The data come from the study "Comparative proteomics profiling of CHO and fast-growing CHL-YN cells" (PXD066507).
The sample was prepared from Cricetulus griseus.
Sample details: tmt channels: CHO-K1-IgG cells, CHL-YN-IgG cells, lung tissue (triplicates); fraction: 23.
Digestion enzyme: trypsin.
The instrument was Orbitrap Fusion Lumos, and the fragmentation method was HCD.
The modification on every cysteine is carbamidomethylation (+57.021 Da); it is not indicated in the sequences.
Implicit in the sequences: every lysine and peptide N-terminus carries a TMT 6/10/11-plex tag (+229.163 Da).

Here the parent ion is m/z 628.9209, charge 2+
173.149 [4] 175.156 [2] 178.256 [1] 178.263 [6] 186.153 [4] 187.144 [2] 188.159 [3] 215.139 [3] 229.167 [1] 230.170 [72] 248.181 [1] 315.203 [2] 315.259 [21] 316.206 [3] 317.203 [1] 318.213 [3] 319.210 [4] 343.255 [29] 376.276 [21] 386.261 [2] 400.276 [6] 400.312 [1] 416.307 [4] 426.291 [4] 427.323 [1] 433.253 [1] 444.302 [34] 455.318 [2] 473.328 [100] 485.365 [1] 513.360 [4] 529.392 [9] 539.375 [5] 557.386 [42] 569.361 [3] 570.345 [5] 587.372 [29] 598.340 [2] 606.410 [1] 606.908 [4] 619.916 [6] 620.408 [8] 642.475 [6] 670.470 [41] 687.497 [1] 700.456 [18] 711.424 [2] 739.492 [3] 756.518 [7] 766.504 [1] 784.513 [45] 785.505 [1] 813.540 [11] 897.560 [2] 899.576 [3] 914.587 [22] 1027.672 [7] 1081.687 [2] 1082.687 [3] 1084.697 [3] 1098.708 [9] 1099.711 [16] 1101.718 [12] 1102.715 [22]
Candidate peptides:
1. LTLLNPK - 0.98
Monoisotopic mass: 1255.8270 Da; Precursor mass error: +0.2 ppm; Explained intensity: 79%; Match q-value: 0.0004; Stretches of unproven order: none
Fragment matches: 187.144 int(TL-CO) | 215.139 int(TL) | 230.170 intact tag | 315.259 a(1) | 343.255 b(1) | 376.276 y(1) | 416.307 a(2) | 426.291 b(2)-H2O | 444.302 b(2) | 455.318 y(2)-H2O | 473.328 y(2) | 529.392 a(3) | 539.375 b(3)-H2O | 557.386 b(3) | 569.361 y(3)-H2O | 570.345 y(3)-NH3 | 587.372 y(3) | 619.916 precursor-H2O^2 | 620.408 precursor-NH3^2 | 642.475 a(4) | 670.470 b(4) | 700.456 y(4) | 756.518 a(5) | 766.504 b(5)-H2O | 784.513 b(5) | 813.540 y(5) | 897.560 y(6)-NH3 | 914.587 y(6)